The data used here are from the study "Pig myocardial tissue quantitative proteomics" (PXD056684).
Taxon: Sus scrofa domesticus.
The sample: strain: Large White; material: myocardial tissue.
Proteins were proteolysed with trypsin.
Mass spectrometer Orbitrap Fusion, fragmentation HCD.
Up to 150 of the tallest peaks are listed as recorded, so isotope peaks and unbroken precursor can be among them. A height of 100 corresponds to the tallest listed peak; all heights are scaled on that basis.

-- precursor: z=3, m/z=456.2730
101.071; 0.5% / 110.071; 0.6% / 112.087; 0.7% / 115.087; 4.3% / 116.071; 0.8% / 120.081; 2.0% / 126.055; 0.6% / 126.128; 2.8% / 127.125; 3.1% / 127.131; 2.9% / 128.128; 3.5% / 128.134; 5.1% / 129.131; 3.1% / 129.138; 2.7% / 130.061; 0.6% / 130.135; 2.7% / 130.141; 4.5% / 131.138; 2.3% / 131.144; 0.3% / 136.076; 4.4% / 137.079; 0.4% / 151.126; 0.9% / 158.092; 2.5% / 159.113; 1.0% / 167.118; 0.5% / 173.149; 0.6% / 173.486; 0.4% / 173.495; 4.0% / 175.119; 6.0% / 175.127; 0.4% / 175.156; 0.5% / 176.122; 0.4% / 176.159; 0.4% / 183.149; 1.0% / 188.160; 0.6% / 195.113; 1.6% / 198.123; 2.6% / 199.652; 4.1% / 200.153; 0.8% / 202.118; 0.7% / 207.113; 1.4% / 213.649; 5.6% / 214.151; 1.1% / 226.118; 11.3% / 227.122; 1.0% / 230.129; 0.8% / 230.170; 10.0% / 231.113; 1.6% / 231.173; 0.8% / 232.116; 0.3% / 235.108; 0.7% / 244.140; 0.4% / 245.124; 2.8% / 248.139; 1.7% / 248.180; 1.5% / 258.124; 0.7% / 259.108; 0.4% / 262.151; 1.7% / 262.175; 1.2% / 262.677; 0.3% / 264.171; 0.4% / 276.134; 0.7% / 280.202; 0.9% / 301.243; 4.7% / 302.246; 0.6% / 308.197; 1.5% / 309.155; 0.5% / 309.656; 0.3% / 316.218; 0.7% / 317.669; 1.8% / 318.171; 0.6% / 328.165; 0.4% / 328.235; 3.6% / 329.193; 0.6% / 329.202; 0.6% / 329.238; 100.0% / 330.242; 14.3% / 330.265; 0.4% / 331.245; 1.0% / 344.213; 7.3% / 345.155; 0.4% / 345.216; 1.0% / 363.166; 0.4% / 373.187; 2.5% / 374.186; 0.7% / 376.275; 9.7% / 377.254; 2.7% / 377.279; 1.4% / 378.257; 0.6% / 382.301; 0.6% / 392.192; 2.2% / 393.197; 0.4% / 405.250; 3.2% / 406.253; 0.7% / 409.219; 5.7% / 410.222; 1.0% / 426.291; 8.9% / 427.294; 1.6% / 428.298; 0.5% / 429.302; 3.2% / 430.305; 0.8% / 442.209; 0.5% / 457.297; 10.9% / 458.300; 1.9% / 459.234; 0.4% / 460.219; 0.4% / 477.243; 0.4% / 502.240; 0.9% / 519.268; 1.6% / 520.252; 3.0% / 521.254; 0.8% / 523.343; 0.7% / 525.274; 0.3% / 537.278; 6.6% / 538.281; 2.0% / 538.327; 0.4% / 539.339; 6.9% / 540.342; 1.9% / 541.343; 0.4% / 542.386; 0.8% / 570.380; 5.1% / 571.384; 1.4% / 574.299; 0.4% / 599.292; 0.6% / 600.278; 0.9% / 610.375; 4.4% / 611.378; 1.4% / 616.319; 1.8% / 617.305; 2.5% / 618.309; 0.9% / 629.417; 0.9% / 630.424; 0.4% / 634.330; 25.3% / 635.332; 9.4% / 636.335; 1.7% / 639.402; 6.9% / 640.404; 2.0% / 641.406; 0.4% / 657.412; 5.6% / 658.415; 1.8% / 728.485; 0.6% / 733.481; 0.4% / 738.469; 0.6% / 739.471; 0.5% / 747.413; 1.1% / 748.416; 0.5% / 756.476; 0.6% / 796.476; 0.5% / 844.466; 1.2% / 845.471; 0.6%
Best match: (tmt)-VPPPLPQFSR 99%
Modifications: a TMT 6/10/11-plex tag on the N-terminus
Chemical formula: C62[13C]4H104N15[15N]O15
Theoretical neutral mass: 1365.7972 Da
Bond coverage: 9 of 9
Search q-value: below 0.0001
Observed mass: 1365.797 Da
Order taken from the database: none
Ion assignments: [(101.071, "Q immonium"), (112.087, "R-NH3 immonium"), (120.081, "F immonium"), (126.128, "reporter ion"), (127.125, "reporter ion"), (127.131, "reporter ion"), (128.128, "reporter ion"), (128.134, "reporter ion"), (129.131, "reporter ion"), (129.138, "reporter ion"), (130.135, "reporter ion"), (130.141, "reporter ion"), (131.138, "reporter ion"), (131.144, "reporter ion"), (158.092, "y1-NH3"), (167.118, "internal PP-CO"), (175.119, "y1"), (176.122, "y1 M+1"), (195.113, "internal PP"), (198.123, "internal PQ-CO"), (207.113, "internal FS-CO"), (226.118, "internal PQ"), (227.122, "internal PQ M+1"), (230.170, "intact tag"), (231.173, "intact tag M+1"), (235.108, "internal FS"), (244.140, "y2-H2O"), (245.124, "y2-NH3"), (248.139, "internal QF-CO"), (262.151, "y2"), (276.134, "internal QF"), (301.243, "a1"), (302.246, "a1 M+1"), (308.197, "internal PPL"), (309.155, "y5-NH3++"), (309.656, "y5-NH3++ M+1"), (317.669, "y5++"), (318.171, "y5++ M+1"), (329.238, "b1"), (330.242, "b1 M+1"), (331.245, "b1 M+2"), (345.155, "internal QFS-H2O"), (363.166, "internal QFS"), (373.187, "internal PQF"), (374.186, "internal PQF M+1"), (392.192, "y3-NH3"), (393.197, "y3-NH3 M+1"), (405.250, "internal PPPL"), (406.253, "internal PPPL M+1"), (409.219, "y3"), (410.222, "y3 M+1"), (426.291, "b2"), (427.294, "b2 M+1"), (428.298, "b2 M+2"), (460.219, "internal PQFS"), (519.268, "y4-H2O"), (520.252, "y4-NH3"), (521.254, "y4-NH3 M+1"), (523.343, "b3"), (537.278, "y4"), (538.281, "y4 M+1"), (616.319, "y5-H2O"), (617.305, "y5-NH3"), (618.309, "y5-NH3 M+1"), (634.330, "y5"), (635.332, "y5 M+1"), (636.335, "y5 M+2"), (733.481, "b5"), (747.413, "y6"), (748.416, "y6 M+1"), (844.466, "y7"), (845.471, "y7 M+1")]